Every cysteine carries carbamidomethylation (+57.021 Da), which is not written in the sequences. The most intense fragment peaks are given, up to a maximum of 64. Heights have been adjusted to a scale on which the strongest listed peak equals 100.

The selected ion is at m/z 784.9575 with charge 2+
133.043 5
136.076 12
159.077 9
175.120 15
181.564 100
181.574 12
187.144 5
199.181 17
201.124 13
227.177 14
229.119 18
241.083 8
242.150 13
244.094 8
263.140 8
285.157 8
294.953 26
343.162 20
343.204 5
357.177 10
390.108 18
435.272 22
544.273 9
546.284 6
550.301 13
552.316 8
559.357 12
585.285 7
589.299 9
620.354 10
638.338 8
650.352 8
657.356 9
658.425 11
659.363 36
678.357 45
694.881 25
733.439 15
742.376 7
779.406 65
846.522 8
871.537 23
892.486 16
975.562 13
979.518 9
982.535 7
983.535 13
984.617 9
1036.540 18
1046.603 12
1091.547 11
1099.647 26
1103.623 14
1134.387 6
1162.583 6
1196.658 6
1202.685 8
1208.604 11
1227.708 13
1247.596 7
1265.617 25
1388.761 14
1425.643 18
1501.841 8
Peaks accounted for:
- 175.120: y1
- 201.124: a2
- 229.119: b2
- 559.357: y5
- 585.285: b5
- 658.425: y6
- 871.537: y8
- 984.617: y9
- 1099.647: y10
- 1227.708: y11
Candidates:
1) DLLQDINVVALSIR, 0.99
Molecular formula: C69H121N19O22
Calculated mass: 1567.8934 Da
Precursor error: +4.5 ppm
Bond coverage: 8 of 13
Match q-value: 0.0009
Protein's organism: Saccharomyces cerevisiae
Neutral mass: 1567.900 Da
Residues whose order the peaks leave open: D1-L2, N7-V8, A10-I13

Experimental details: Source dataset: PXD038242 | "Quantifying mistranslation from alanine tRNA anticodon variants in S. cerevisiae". Taxon: Saccharomyces cerevisiae. Experimental condition: material: cells; medium: medium lacking leucine and uracil. Digestion enzyme: trypsin. The instrument in this experiment was Orbitrap Eclipse; ions were fragmented by HCD.